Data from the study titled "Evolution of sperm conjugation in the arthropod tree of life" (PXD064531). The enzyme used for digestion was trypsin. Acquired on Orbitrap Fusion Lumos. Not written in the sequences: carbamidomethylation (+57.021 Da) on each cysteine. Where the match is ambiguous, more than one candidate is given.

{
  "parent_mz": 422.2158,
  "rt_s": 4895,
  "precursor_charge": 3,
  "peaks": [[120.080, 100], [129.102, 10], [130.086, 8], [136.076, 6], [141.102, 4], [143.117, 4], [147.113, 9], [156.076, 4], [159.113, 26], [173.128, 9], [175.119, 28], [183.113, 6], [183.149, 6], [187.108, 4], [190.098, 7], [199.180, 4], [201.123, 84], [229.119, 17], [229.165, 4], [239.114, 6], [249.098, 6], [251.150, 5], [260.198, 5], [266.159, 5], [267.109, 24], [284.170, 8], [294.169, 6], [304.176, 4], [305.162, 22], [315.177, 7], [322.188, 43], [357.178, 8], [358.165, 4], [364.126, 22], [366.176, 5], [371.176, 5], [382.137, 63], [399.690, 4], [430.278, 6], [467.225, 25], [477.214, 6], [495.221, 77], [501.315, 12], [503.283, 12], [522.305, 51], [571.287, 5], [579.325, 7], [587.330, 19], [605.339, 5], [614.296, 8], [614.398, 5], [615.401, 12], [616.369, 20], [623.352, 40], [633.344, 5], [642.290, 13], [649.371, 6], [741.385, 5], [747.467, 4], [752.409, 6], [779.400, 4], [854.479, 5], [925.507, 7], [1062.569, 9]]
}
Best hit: HEDLFTTVFR
Chance of being right: 0.99
Monoisotopic mass: 1263.6248 Da
Error: +0.6 ppm
Bonds covered: 7 of 9
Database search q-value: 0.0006
Neutral mass: 1263.626 Da
Residues the ladder does not order: H1-E2, T7-V8
Annotated peaks: Imm-F 120.080, TV-CO internal 173.128, y1 175.119, TV-H2O internal 183.113, TV internal 201.123, DL internal 229.119, a2 239.114, b2-H2O 249.098, b2 267.109, y2-H2O 304.176, y2-NH3 305.162, y2 322.188, b3-H2O 364.126, b3 382.137, a4 467.225, b4-H2O 477.214, b4 495.221, y4 522.305, y5-H2O 605.339, a5 614.296, y5 623.352, b5 642.290, y6-H2O 752.409